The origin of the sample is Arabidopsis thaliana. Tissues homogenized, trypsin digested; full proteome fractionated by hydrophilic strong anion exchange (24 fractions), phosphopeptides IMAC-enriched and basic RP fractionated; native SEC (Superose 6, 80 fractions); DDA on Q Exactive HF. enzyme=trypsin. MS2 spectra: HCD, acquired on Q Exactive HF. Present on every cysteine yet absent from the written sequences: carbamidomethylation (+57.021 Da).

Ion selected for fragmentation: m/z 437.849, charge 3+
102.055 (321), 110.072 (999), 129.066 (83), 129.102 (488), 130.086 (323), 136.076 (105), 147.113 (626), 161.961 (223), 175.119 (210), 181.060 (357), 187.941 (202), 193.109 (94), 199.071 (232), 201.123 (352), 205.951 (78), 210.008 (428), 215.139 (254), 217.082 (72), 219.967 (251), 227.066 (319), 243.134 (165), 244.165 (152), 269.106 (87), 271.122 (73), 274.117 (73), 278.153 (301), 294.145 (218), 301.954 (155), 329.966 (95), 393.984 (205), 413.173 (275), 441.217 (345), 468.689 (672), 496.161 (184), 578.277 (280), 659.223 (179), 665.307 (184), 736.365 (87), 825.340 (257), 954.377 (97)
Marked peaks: y1 +K = 147.113; y2 +M = 278.153; y3 +Y = 441.217; y4 +H = 578.277; y5 +S = 665.307; y6 +C = 825.340; y6++ = 413.173; y7 +E = 954.377; y1-H2O = 129.102; y1-NH3 = 130.086; y7-H2O++ = 468.689; b2-H2O = 227.066; a1 = 102.055; a2 = 217.082; int LE-CO = 215.139; int LE = 243.134; H immonium = 110.072; Y immonium = 136.076
Top hit: EDLECSHYMK
Reliability: 0.99
Theoretical neutral mass: 1310.5271 Da | Share of listed intensity explained: 60% | Order not shown by the fragments: E1-L3